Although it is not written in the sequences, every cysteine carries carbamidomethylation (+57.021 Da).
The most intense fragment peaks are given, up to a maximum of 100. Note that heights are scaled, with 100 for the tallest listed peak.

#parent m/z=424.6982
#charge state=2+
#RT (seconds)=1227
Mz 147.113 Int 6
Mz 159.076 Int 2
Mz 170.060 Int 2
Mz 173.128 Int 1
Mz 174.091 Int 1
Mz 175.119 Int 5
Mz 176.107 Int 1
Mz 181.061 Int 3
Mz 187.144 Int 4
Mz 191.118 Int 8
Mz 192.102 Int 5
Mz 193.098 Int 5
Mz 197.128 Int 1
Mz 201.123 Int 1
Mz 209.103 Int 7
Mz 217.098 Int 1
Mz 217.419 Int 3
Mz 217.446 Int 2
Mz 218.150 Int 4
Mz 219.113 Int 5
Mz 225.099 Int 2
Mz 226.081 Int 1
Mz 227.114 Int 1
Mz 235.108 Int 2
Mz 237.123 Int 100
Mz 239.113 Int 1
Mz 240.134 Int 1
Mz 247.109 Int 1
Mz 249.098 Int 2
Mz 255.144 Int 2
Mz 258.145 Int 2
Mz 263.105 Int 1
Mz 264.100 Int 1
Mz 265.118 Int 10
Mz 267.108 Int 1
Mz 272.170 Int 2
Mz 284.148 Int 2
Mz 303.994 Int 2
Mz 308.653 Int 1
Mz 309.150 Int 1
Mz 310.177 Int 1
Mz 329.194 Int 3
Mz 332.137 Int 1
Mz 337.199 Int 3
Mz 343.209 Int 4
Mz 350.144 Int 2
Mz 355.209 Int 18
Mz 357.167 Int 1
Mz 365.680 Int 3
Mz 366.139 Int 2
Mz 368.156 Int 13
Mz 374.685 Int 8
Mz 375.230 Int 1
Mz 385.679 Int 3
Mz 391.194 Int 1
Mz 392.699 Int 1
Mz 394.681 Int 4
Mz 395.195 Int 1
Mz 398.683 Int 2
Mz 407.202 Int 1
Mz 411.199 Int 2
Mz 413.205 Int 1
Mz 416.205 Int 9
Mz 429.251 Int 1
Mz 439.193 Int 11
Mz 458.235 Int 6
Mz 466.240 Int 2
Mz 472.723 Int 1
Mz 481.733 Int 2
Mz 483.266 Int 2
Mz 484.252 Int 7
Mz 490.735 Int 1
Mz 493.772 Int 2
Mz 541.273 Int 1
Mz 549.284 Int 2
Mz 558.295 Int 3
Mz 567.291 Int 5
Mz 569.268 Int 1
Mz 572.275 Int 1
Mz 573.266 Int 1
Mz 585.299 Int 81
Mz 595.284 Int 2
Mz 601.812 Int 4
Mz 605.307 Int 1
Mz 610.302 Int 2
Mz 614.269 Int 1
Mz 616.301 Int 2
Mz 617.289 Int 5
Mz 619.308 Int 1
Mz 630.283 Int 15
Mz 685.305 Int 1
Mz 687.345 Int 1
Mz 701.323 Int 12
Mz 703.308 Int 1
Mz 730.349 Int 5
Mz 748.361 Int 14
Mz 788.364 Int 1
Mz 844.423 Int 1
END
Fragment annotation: 175.119 [y1], 272.170 [y2], 329.194 [y3], 458.235 [y4], 701.323 [y7], 263.105 [b2], 255.144 [y2-NH3], 569.268 [y6-NH3], 235.108 [a2]
Plausible peptides:
* FDGAEGPR	90%
Precursor error: -0.7 ppm | Share of listed intensity explained: 7% | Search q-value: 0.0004 | Protein: La ribonucleoprotein 1, translational regulator (LARP1, A0AAA9SJ67) | Protein positions: 417-424 | Neutral mass: 847.382 Da | Residues whose order the peaks leave open: G3-A4

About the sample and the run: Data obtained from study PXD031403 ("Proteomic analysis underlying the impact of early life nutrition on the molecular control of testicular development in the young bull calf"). The sample comes from Bos taurus. Sample details: material: testes parenchyma. Cleaved with trypsin. Instrument = Q Exactive; fragmentation = HCD.